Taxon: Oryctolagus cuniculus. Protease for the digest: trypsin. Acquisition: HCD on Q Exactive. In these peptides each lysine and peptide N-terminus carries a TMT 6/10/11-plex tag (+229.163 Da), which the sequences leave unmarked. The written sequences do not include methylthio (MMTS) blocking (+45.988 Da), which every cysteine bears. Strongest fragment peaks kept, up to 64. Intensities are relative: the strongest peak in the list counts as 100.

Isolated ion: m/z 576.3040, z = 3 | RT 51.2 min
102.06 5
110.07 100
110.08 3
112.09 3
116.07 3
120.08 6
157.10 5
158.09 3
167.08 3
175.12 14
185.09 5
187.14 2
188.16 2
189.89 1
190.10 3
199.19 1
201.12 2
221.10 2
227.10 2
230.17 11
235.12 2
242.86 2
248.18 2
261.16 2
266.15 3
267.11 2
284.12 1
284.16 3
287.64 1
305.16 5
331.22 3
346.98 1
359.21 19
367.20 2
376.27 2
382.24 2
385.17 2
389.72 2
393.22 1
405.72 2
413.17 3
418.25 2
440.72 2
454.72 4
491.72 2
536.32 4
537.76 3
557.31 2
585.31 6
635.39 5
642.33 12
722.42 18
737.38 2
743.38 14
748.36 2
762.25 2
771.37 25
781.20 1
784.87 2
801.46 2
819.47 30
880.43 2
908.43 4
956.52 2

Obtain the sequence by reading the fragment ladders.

The neutral mass is 1725.890 Da for the 3+ precursor at m/z 576.3040.

Start at 19.018 (water plus a proton) and follow the y series from the C-terminus:
y1 175.12: +156.10 = R
y? 536.32: +361.20 = unidentified residues
y? 635.39: +99.07 = V
y? 722.42: +87.03 = S
y? 819.47: +97.05 = P
y? 956.52: +137.05 = H
Interval from the last y ion to the full peptide (MH+): 770.38 = unidentified residues

b fragments, read from the N-terminus, starting with one proton (1.007):
b1 359.21: +358.20 = E with the terminal +229.16
b3 585.31: +226.10 = a gap that could be E + P
b4 642.33: +57.02 = G
b5 771.37: +129.04 = E
b6 908.43: +137.06 = H

Result: E{226.10}GEHPSV{361.20}R, incomplete where a mass is shown.

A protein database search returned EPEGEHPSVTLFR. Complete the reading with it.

- PE: calculated 226.095, observed 226.10
- TLF: calculated 361.200, observed 361.20
The whole peptide comes to 1725.889 Da, against 1725.890 measured.

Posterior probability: 99%
Peak assignments: 102.06 is imm(E), 110.07 is imm(H), 112.09 is imm(R-NH3), 120.08 is imm(F), 157.10 is int(PS-CO), 158.09 is y1-NH3+, 167.08 is int(PS-H2O), 175.12 is y1+, 185.09 is int(PS), 201.12 is int(VT), 227.10 is int(PE), 230.17 is intact tag, 235.12 is int(HP), 261.16 is int(LF), 266.15 is int(PSV-H2O), 267.11 is int(EH), 284.12 is int(PEG), 284.16 is int(PSV), 305.16 is y2-NH3+, 331.22 is a1+, 359.21 is b1+, 413.17 is int(PEGE), 418.25 is y3-NH3+, 454.72 is b6++, 536.32 is y4+, 537.76 is b8-H2O++, 557.31 is a3+, 585.31 is b3+, 635.39 is y5+, 642.33 is b4+, 722.42 is y6+, 743.38 is a5+, 771.37 is b5+, 801.46 is y7-H2O+, 819.47 is y7+, 880.43 is a6+, 908.43 is b6+, 956.52 is y8+